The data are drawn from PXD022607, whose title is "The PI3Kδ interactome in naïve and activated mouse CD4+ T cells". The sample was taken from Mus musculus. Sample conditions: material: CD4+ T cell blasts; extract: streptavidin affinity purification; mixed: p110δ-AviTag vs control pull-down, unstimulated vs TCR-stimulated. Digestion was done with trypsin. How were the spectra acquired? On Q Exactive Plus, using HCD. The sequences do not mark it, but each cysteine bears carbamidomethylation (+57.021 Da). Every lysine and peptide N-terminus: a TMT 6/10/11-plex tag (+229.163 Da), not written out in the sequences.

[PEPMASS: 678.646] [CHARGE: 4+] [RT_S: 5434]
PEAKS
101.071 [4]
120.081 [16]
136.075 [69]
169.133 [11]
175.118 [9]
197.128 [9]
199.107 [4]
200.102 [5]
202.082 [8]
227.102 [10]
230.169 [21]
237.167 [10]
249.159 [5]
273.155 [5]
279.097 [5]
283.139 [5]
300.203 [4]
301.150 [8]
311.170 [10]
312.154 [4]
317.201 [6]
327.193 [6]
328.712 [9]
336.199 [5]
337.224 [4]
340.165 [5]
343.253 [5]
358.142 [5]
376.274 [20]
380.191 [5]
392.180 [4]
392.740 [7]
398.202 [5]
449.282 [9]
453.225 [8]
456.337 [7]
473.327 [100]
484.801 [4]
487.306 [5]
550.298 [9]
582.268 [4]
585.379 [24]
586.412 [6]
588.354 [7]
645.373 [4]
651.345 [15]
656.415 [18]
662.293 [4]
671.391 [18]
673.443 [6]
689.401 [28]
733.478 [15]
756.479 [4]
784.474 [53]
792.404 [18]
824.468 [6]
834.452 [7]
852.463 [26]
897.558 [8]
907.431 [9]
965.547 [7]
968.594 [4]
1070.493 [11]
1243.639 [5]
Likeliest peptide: LLEAQLASGGVVDPVNSVFLPK (99%)
Modified residues: only the fixed ones | Formula: C119[13C]8H209N27[15N]2O35 | Share of listed intensity explained: 47% | Bond coverage: 11 of 21 | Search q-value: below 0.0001 | Organism: Mus musculus | Neutral mass: 2710.555 Da
Peak annotations:
y2	473.33
b5	784.47
b3	585.38
tag ion	230.17
y1	376.27
b4	656.42
imm. F	120.08
y4	733.48
PVN internal	311.17
y2 2+	237.17
VNS internal	301.15
SGG internal	202.08
b6	897.56
b2	456.34
y3	586.41
b1	343.25
PVNS internal	398.20
VNS-H2O internal	283.14
VDP internal	312.15
imm. Q	101.07
b7	968.59
a5	756.48